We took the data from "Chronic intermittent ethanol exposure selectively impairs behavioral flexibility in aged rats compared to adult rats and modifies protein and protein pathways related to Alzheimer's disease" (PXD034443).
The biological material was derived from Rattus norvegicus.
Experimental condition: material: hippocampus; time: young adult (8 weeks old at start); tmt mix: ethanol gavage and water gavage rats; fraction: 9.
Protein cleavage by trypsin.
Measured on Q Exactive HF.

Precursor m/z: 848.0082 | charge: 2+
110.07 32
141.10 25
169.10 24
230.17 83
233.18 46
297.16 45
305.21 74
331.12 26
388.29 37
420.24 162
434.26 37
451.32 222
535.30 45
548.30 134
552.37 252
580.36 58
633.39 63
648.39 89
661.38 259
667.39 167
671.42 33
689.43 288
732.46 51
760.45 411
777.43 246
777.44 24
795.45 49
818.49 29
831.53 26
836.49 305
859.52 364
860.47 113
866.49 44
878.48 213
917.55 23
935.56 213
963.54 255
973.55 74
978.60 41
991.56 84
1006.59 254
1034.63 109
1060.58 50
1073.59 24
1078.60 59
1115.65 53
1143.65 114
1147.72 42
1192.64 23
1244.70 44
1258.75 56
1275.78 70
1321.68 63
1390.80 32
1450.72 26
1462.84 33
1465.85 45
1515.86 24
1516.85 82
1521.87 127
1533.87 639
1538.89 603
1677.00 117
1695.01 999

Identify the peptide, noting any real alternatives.
[+304.2071]-DQLVVFHTK[+304.2071], 99%

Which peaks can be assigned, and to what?
| m/z | ion |
|---|---|
| 110.07 | imm(H) |
| 305.21 | tag ion |
| 420.24 | b1 |
| 451.32 | y1 |
| 548.30 | b2 |
| 552.37 | y2 |
| 633.39 | a3 |
| 661.38 | b3 |
| 671.42 | y3-H2O |
| 689.43 | y3 |
| 732.46 | a4 |
| 760.45 | b4 |
| 818.49 | y4-H2O |
| 831.53 | a5 |
| 836.49 | y4 |
| 859.52 | b5 |
| 917.55 | y5-H2O |
| 935.56 | y5 |
| 978.60 | a6 |
| 1006.59 | b6 |
| 1034.63 | y6 |
| 1115.65 | a7 |
| 1143.65 | b7 |
| 1147.72 | y7 |
| 1244.70 | b8 |
| 1258.75 | y8-NH3 |
| 1275.78 | y8 |
| 1695.01 | prec |

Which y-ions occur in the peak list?
y1, y2, y3, y4, y5, y6, y7 and y8.

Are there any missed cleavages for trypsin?
Missed cleavages: none.

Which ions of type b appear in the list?
b1, b2, b3, b4, b5, b6, b7 and b8.

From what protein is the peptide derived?
Unconventional myosin-Id (Myo1d, Q63357), residues 914 to 922.